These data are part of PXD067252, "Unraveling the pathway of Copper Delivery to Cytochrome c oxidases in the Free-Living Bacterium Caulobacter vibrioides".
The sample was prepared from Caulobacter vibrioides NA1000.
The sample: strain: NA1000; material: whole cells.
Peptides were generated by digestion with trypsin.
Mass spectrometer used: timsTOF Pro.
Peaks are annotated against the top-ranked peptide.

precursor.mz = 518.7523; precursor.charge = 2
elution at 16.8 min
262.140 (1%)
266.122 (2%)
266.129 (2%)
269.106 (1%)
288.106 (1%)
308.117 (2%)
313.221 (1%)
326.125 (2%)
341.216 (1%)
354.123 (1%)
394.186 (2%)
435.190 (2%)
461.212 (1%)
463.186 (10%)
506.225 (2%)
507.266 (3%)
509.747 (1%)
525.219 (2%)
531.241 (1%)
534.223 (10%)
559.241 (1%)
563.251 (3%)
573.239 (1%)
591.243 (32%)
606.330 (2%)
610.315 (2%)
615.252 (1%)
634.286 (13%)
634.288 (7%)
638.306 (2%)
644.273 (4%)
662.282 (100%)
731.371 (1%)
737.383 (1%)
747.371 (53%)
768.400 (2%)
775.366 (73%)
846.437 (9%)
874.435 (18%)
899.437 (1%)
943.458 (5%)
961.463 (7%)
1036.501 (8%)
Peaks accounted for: 262.140 y3 +VSG | 768.400 y9 | 899.437 y10 +M | 269.106 b2 +HM | 326.125 b3 +G | 463.186 b4 +H | 534.223 b5 +A | 591.243 b6 +G | 662.282 b7 +A | 775.366 b8 +I | 874.435 b9 +V | 961.463 b10 +S | 308.117 b3-H2O | 573.239 b6-H2O | 644.273 b7-H2O | 943.458 b10-H2O | 435.190 a4 | 506.225 a5 | 563.251 a6 | 634.286 a7 | 747.371 a8 | 846.437 a9 | 509.747 prec-H2O++ | 1036.501 prec | 266.122 int. GHA | 341.216 int. GAIV
Peptide call: HMGHAGAIVSG
Est. probability: 0.99
Modified residues: none | Formula: C43H69N15O13S | Calculated monoisotopic mass: 1035.4920 Da | Matched intensity: 92% | Backbone bonds with an ion: 10 of 10 | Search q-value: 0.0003 | Protein: Succinate--CoA ligase [ADP-forming] subunit alpha (sucD, A0A0H3C3C4) | Location: 248-258 | Taxon: Caulobacter vibrioides | Measured neutral mass: 1035.490 Da | Order not shown by the fragments: none